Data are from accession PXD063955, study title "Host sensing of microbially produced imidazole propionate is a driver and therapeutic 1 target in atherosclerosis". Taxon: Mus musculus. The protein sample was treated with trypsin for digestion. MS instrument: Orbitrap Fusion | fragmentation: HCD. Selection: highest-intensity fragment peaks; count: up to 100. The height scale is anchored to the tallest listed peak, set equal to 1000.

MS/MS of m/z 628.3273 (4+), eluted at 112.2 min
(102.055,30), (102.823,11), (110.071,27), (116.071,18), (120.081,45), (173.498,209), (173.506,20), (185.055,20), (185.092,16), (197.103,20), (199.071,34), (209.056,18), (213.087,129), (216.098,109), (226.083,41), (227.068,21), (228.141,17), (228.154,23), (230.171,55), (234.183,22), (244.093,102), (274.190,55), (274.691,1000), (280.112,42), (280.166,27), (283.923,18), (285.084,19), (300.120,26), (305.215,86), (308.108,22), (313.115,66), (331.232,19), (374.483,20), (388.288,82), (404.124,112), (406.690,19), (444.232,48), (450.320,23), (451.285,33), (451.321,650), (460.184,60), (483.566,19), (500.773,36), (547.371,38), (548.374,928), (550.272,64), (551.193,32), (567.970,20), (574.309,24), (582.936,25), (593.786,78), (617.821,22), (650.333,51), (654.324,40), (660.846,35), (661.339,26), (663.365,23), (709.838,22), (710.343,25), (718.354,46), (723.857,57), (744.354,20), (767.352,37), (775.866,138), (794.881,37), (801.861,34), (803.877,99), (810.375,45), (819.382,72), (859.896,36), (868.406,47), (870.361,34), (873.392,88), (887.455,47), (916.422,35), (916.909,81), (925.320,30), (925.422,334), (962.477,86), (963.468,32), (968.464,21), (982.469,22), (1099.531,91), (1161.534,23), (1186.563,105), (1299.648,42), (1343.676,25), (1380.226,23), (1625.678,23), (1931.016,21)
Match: NEC(+57.02)FLSHK(+304.21)DDSPDLPK(+304.21)
Certainty: confident
Mods: carbamidomethylation on C3, a TMTpro tag on K8 and a TMTpro tag on K16
Formula: C97[13C]14H174N24[15N]4O35S
Precursor error: +1.3 ppm
Share of listed intensity explained: 65%
Bond coverage: 10 of 15
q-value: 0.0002
Source protein: Albumin (ALB, P02769)
Observed mass: 2509.280 Da
Order not shown by the fragments: N1-E2, L5-K8, P12-D13
Peak annotations: 274.691 = y2(2+); 548.374 = y2; 451.321 = y1; 925.422 = b13(2+); 775.866 = b10(2+); 213.087 = PD internal; 404.124 = b3; 216.098 = a2; 244.093 = b2; 305.215 = tag ion; 916.909 = b13-NH3(2+); 819.382 = b11(2+); 718.354 = b9(2+); 120.081 = imm(F); 810.375 = b11-H2O(2+); 280.112 = C(+57.02)F-CO internal; 226.083 = b2-H2O; 767.352 = b10-NH3(2+); 916.422 = b13-H2O(2+); 660.846 = b8(2+); 870.361 = b7-H2O; 551.193 = b4; 102.055 = imm(E); 110.071 = imm(H); 300.120 = DSP internal; 710.343 = b9-NH3(2+) iso1; 663.365 = K(+304.21)DD internal; 308.108 = C(+57.02)F internal; 709.838 = b9-NH3(2+); 227.068 = b2-NH3; 331.232 = y3(2+); 185.092 = SP internal